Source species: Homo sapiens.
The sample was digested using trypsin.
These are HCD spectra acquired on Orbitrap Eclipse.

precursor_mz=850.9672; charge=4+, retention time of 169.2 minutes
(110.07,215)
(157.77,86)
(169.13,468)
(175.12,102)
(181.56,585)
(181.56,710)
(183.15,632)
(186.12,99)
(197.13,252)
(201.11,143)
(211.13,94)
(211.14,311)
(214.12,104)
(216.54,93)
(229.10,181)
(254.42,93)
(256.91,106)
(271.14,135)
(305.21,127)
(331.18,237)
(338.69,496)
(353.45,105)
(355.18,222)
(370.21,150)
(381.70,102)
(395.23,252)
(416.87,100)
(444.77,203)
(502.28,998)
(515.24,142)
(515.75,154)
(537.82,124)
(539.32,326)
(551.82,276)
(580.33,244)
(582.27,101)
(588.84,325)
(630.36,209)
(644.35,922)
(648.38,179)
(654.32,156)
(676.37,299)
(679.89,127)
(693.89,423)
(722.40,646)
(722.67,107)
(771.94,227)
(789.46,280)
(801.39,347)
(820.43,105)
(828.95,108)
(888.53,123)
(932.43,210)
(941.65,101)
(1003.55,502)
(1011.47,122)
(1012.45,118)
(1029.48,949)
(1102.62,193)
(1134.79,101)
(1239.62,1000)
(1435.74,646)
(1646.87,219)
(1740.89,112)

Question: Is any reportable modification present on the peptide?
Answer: Yes, a TMTpro tag on the N-terminus.

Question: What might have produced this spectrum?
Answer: [TMTpro]-YAHLVDVGQVGVNVPIPVPLPMFSFTGSR
Match probability: 0.99

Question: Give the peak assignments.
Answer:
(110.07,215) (immonium H)
(157.77,86) (unassigned)
(169.13,468) (internal-VP-CO)
(175.12,102) (y1)
(181.56,585) (unassigned)
(181.56,710) (unassigned)
(183.15,632) (internal-PI-CO)
(186.12,99) (internal-VN-CO)
(197.13,252) (internal-VP)
(201.11,143) (internal-PM-CO)
(211.13,94) (unassigned)
(211.14,311) (internal-PI)
(214.12,104) (internal-VN)
(216.54,93) (unassigned)
(229.10,181) (internal-PM)
(254.42,93) (unassigned)
(256.91,106) (unassigned)
(271.14,135) (internal-GVN)
(305.21,127) (tag ion)
(331.18,237) (unassigned)
(338.69,496) (b3++)
(353.45,105) (unassigned)
(355.18,222) (unassigned)
(370.21,150) (internal-VGVN)
(381.70,102) (unassigned)
(395.23,252) (b4++)
(416.87,100) (unassigned)
(444.77,203) (b5++)
(502.28,998) (b6++)
(515.24,142) (y9++)
(515.75,154) (y9++ isotope)
(537.82,124) (unassigned)
(539.32,326) (b2)
(551.82,276) (b7++)
(580.33,244) (b8++)
(582.27,101) (unassigned)
(588.84,325) (unassigned)
(630.36,209) (unassigned)
(644.35,922) (b9++)
(648.38,179) (a3)
(654.32,156) (y6)
(676.37,299) (b3)
(679.89,127) (unassigned)
(693.89,423) (b10++)
(722.40,646) (b11++)
(722.67,107) (unassigned)
(771.94,227) (b12++)
(789.46,280) (b4)
(801.39,347) (y7)
(820.43,105) (b13-NH3++)
(828.95,108) (b13++)
(888.53,123) (b5)
(932.43,210) (y8)
(941.65,101) (unassigned)
(1003.55,502) (b6)
(1011.47,122) (y9-H2O)
(1012.45,118) (y9-NH3)
(1029.48,949) (y9)
(1102.62,193) (b7)
(1134.79,101) (unassigned)
(1239.62,1000) (y11)
(1435.74,646) (y13)
(1646.87,219) (unassigned)
(1740.89,112) (unassigned)

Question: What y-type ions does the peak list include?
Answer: y1, y6, y7, y8, y9, y11 and y13.

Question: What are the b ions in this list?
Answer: b2, b3, b4, b5, b6, b7, b8, b9, b10, b11, b12 and b13.